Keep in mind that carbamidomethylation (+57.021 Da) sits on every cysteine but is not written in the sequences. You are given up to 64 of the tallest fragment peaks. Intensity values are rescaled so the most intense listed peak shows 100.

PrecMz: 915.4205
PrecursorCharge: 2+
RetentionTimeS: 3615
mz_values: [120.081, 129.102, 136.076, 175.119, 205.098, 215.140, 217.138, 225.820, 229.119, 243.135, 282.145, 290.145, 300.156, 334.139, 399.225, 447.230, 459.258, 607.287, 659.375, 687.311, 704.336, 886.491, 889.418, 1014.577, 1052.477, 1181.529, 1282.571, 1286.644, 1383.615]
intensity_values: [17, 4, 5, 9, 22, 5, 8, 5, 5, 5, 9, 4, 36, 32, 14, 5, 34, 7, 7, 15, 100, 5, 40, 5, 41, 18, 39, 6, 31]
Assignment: FGELTTEYGQPPGYDR
Confidence: near certain, 99%
Other contenders: none in contention
Molecular formula: C82H116N20O28
Monoisotopic mass: 1828.8268 Da
Mass error: -0.2 ppm
Explained intensity: 82%
Bond coverage: 11 of 15
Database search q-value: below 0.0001
Protein match: dolichyl-diphosphooligosaccharide--protein glycotransferase (LOC101259924, A0A3Q7FQI8)
Residues: 671-686
Protein's organism: Solanum lycopersicum
Neutral mass: 1828.826 Da
Order taken from the database: F1-G2, G9-Q10, P12-Y14
Peak labels:
y1	175.119
y2	290.145
y5	607.287
y6	704.336
y8	889.418
y9	1052.477
y10	1181.529
y11	1282.571
y12	1383.615
b2	205.098
b3	334.139
b4	447.230
y6-17	687.311
int(LT)	215.140
int(EL)	243.135
int(GEL-18)	282.145
int(GEL)	300.156
immonium F	120.081
immonium Y	136.076

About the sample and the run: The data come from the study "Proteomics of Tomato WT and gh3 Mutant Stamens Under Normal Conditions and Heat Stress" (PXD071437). Derived from Solanum lycopersicum. The sample was digested using trypsin. The measurements were made on Q Exactive.